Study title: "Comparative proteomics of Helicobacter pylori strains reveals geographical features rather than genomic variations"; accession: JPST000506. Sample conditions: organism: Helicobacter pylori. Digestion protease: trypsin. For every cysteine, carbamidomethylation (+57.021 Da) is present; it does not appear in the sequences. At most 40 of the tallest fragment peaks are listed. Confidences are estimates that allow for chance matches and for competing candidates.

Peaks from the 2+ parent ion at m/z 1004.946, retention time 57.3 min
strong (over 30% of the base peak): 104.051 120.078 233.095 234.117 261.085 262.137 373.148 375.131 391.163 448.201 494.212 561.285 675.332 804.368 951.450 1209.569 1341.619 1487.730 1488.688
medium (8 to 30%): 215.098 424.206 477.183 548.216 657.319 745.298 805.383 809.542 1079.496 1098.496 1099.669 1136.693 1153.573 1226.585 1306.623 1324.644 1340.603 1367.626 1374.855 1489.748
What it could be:
1. MENFFNQFFENIGEDK | firm, 99%
Chemical formula: C91H125N21O29S; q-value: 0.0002; Source protein: GTP cyclohydrolase 1 (folE, A0AB37UZM5); Position in protein: 1-16; Protein's organism: Helicobacter pylori
Assigned peaks: 104.051 = imm(M), 120.078 = imm(F), 233.095 = a2, 261.085 = b2, 262.137 = y2, 375.131 = b3, 448.201 = y4, 561.285 = y5, 657.319 = y6-H2O, 675.332 = y6, 804.368 = y7, 951.450 = y8, 1098.496 = y9, 1226.585 = y10, 1340.603 = y11